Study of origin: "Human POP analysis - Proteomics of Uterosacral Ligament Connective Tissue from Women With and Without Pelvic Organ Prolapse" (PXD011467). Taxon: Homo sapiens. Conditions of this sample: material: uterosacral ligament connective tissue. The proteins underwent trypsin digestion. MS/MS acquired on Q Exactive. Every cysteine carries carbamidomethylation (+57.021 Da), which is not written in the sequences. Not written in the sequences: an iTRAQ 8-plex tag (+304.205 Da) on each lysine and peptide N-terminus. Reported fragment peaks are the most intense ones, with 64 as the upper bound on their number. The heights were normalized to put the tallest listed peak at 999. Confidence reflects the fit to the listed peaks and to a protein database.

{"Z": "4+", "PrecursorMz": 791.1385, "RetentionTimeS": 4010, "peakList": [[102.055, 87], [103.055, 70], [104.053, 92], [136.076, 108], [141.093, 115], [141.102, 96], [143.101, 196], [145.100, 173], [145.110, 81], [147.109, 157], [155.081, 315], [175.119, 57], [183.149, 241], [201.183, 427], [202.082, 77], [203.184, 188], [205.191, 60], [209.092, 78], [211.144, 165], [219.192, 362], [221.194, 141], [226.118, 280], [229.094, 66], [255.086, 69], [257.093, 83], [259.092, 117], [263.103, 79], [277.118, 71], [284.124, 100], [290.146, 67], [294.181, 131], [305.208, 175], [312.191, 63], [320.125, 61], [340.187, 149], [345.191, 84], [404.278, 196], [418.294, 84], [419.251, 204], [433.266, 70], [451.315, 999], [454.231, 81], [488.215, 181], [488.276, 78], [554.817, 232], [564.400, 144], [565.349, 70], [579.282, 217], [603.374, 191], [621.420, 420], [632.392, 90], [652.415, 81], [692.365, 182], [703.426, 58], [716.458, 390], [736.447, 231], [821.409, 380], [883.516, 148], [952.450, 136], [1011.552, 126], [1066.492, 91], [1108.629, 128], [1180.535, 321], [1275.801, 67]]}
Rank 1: NCIEMGGNPLENSGFEPGAFDGLK
Confidence in the match: 0.99
Molecular formula: C123[13C]14H213N35[15N]2O44S2
Mass error: -5.4 ppm
Cleavages seen: 13 of 23
Protein match: Biglycan (BGN, P21810)
Location: 186-209
Neutral mass: 3160.525 Da
Order not fixed by the main ion series: P9-E16, P17-A19
Fragment matches: 102.055 [immonium E] | 104.053 [immonium M] | 226.118 [int PGA] | 229.094 [int GGN] | 284.124 [int EPG] | 320.125 [int FDG] | 340.187 [int PLE] | 419.251 [b1] | 451.315 [y1] | 454.231 [int NPLE] | 488.215 [int PGAFD] | 554.817 [y8++] | 564.400 [y2] | 579.282 [b2] | 621.420 [y3] | 692.365 [b3] | 736.447 [y4] | 821.409 [b4] | 883.516 [y5] | 952.450 [b5] | 1066.492 [b7] | 1108.629 [y8] | 1180.535 [b8]